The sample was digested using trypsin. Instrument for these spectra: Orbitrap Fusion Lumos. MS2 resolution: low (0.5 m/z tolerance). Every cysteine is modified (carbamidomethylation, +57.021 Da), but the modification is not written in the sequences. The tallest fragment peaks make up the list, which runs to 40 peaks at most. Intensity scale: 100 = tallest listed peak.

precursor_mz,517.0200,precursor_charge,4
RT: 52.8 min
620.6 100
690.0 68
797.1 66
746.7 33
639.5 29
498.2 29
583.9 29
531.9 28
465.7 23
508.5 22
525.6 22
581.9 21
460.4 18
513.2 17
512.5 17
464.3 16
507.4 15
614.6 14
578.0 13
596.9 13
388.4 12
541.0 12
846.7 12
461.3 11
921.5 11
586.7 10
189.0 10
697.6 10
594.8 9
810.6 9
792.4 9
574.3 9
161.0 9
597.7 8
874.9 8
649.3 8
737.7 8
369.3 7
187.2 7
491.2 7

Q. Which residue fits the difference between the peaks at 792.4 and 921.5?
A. They sit 129.1 apart, and that matches glutamate (E) (residue mass 129.0).

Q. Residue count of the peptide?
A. The peptide has 19 residues.

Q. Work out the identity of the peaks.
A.
  464.3 y4
  792.4 y7
  921.5 y8
  525.6 y9++
  581.9 y10++
  388.4 y10+++
  639.5 y11++
  690.0 y12++
  460.4 y12+++
  746.7 y13++
  498.2 y13+++
  797.1 y14++
  531.9 y14+++
  846.7 y15++
  874.9 y16++
  583.9 y16+++
  189.0 b2
  574.3 b6
  620.6 y17-H2O+++
  161.0 a2
  512.5 prec-H2O++++

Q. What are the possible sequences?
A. STQGVTLTDLKEAEKTMGR (almost certain, 99%)